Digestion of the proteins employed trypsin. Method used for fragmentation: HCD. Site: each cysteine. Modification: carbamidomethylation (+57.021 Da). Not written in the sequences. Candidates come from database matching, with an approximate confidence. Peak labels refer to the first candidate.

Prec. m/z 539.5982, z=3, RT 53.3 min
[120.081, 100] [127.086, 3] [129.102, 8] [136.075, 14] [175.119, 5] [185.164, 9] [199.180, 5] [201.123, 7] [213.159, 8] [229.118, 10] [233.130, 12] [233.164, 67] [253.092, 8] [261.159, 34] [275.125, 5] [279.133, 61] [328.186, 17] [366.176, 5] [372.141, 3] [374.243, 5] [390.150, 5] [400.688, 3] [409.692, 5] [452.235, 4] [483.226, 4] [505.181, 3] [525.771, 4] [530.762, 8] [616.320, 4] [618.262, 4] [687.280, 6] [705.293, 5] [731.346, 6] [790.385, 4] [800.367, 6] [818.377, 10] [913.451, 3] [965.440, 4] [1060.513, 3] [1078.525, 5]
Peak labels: 279.13 y2 +PY | 261.16 b2 +LF | 374.24 b3 +L | 1078.53 b9 | 1060.51 b9-H2O | 530.76 b9-H2O++ | 233.16 a2 | 201.12 internal SI | 229.12 internal LD | 253.09 internal DH | 275.13 internal HH | 366.18 internal LDH | 390.15 internal DHH | 505.18 internal DHHD | 120.08 immonium F | 136.08 immonium Y
ID: LFLLDHHDSIM(+15.99)PY [possible, 40%]